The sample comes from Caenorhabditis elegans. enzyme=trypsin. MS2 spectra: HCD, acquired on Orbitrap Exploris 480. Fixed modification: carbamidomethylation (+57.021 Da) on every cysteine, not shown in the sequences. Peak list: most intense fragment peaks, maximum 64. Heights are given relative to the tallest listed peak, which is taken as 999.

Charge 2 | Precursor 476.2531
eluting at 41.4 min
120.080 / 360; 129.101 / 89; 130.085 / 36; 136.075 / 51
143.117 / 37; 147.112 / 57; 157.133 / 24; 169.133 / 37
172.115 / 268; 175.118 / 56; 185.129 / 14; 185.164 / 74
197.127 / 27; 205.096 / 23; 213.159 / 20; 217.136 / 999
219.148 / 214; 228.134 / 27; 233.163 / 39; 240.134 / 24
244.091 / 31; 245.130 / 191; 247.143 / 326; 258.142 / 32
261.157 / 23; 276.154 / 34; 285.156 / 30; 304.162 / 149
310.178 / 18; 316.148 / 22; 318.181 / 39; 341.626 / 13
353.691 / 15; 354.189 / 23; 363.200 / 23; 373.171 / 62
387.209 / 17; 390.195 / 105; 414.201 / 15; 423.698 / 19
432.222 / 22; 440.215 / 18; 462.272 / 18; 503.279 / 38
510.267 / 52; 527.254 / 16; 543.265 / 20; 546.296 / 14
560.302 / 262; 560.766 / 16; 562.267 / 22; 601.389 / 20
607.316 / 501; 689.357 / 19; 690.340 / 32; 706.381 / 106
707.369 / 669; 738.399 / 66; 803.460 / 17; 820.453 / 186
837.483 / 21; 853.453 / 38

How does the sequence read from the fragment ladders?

For precursor m/z 476.2531 and charge 2+: neutral mass 950.492 Da.

Take water plus a proton (19.018) as the start and read the y series from the C-terminus:
y1 147.112: +128.094 = K
y2 276.154: +129.042 = E
y3 390.195: +114.041 = N
y4 503.279: +113.084 = L/I
y5 560.302: +57.023 = G
y6 707.369: +147.067 = F
y7 820.453: +113.084 = L/I
Delta mass, final y ion to intact peptide (MH+): 131.05 = M

The match is MLFGLNEK (calculated mass 950.490 Da). Caveat: nothing in these steps tells L from I.

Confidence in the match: 0.99
Marked peaks: 147.112 -> y1; 276.154 -> y2; 390.195 -> y3; 503.279 -> y4; 560.302 -> y5; 707.369 -> y6; 354.189 -> y6^2; 820.453 -> y7; 245.130 -> b2; 129.101 -> y1-18; 130.085 -> y1-17; 258.142 -> y2-18; 373.171 -> y3-17; 689.357 -> y6-18; 690.340 -> y6-17; 217.136 -> a2; 205.096 -> internal FG; 228.134 -> internal LN; 233.163 -> internal LF-28; 244.091 -> internal NE; 261.157 -> internal LF; 285.156 -> internal GLN; 318.181 -> internal LFG; 432.222 -> internal FGLN; 120.080 -> imm(F)